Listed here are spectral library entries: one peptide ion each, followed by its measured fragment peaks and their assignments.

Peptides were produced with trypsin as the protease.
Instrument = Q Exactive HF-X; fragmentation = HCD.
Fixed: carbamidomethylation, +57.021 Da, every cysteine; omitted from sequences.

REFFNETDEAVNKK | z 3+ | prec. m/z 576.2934
102.057 47.5 "immonium E"
120.083 59.9 "immonium F"
129.104 60.9 "y1-H2O+"
130.088 11.9 "y1-NH3+"
147.115 31.6 "y1+"
173.131 66.2
175.122 10.9
198.126 9.4
201.126 18.3
202.085 8.5
217.085 13.8
226.122 59.3
228.138 12.2
243.149 18.0
244.097 10.0
245.080 18.1
275.211 11.9 "y2+"
283.144 39.6
286.155 11.5 "b2+"
300.160 8.7 "int EAV"
335.703 14.6 "y6-H2O++"
348.215 11.5
351.208 100.0
358.181 8.4
377.205 14.5
378.211 23.3
389.257 27.3 "y3+"
402.219 60.5 "y7++"
405.227 11.2 "a3+"
412.187 9.5
428.261 8.5
429.260 18.4
430.214 71.0
431.212 10.0
433.226 54.0 "b3+"
448.225 28.4
452.748 10.6 "y8++"
456.252 15.2
457.254 36.1
461.256 9.3
462.239 14.6
477.260 21.0
479.269 26.8
488.327 21.5 "y4+"
489.254 22.3
541.285 31.8
548.335 19.1
552.303 9.0 "a4+"
558.315 60.5
559.290 13.7
559.363 26.2 "y5+"
570.292 9.9 "precursor-H2O+++"
570.622 21.5 "precursor-NH3+++"
580.296 56.6 "b4+"
589.306 8.4
688.409 27.8 "y6+"
694.341 67.7 "b5+"
731.380 8.9
795.392 12.6 "a6+"
803.437 49.6 "y7+"
823.386 49.1 "b6+"
904.486 26.5 "y8+"
952.450 39.1
1039.462 14.3 "b8+"
Probability correct: 99%

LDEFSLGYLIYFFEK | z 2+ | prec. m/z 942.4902
102.057 11.3 "immonium E"
120.083 22.4 "immonium F"
129.104 11.6 "y1-H2O+"
147.115 15.4 "y1+"
183.115 9.2
201.126 32.7 "a2+"
227.178 9.0 "int LI"
229.121 100.0 "b2+"
245.080 53.1 "int DE"
249.127 14.4 "int EF-CO"
258.148 15.2 "y2-H2O+"
268.169 10.4
276.159 18.2 "y2+"
277.122 16.2 "int EF"
288.206 28.9
300.956 12.0
334.181 17.0 "int LGY"
340.264 11.5
346.145 15.0
358.165 82.4 "b3+"
374.106 12.4
385.248 9.1
392.149 22.3 "int DEF"
411.228 13.0
423.229 38.2 "y3+"
427.190 12.6
447.264 10.5 "int LGYL"
459.209 12.2
459.220 12.4
461.170 16.0
469.184 17.2
477.241 10.4 "a4+"
487.192 55.2
498.341 13.2
505.236 11.9 "b4+"
540.276 11.0
570.301 57.9 "y4+"
574.257 17.4 "b5-H2O+"
592.268 9.4 "b5+"
593.415 12.5
600.279 42.2
610.327 10.6
611.424 36.8
615.315 27.8
671.316 16.4
686.355 31.1
706.491 15.4
724.511 29.9
733.365 71.7 "y5+"
786.342 11.8
787.403 21.5
846.453 35.7 "y6+"
885.413 14.0
900.486 21.6
959.540 32.5 "y7+"
999.562 26.2
1122.602 22.9 "y8+"
1179.625 94.3 "y9+"
1213.645 11.4
1214.667 9.3
1284.699 14.4
1292.712 26.4 "y10+"
1379.746 40.5 "y11+"
1526.791 10.1
Probability correct: 99%

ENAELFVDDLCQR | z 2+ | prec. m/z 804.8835
102.057 7.5 "a1+"
116.941 4.3
120.083 12.9 "immonium F"
171.115 3.9
172.074 7.9
173.095 3.3 "int AE-CO"
175.122 13.4 "y1+"
186.090 5.9 "int NA"
199.074 3.5
201.090 18.1 "int AE"
215.142 3.9 "int EL-CO"
216.101 3.0 "a2+"
226.086 20.8 "b2-H2O+"
233.168 3.5 "int LF-CO"
243.137 5.5 "int EL"
244.096 23.6 "b2+"
252.101 7.1
261.164 4.2 "int LF"
269.128 11.8
270.185 6.1
274.191 12.7
288.207 4.9
297.124 35.7 "b3-H2O+"
298.103 4.7
300.927 4.0
303.182 5.3 "y2+"
314.175 10.4 "int AEL"
315.134 24.9 "b3+"
319.145 9.1
343.128 3.5
381.146 10.4
398.172 6.1
399.156 4.8
409.140 10.1
416.180 3.4
426.168 30.3 "b4-H2O+"
427.154 9.3 "b4-NH3+"
428.219 4.5 "int NAEL"
444.178 19.0 "b4+"
463.216 11.7 "y3+"
512.245 4.9
522.226 3.5
529.272 4.5 "a5+"
539.254 11.4 "b5-H2O+"
540.240 6.9 "b5-NH3+"
557.265 8.9 "b5+"
568.133 19.4
576.301 22.9 "y4+"
672.371 3.0
686.322 3.9 "b6-H2O+"
687.310 3.9 "b6-NH3+"
691.329 24.6 "y5+"
704.338 3.5 "b6+"
905.427 64.5 "y7+"
1041.640 3.0
1052.498 100.0 "y8+"
1112.491 4.4
1123.625 3.5
1165.583 41.0 "y9+"
1176.488 6.7
1224.669 4.0
1225.668 4.5
1294.629 15.2 "y10+"
1365.671 10.2 "y11+"
Probability correct: 99%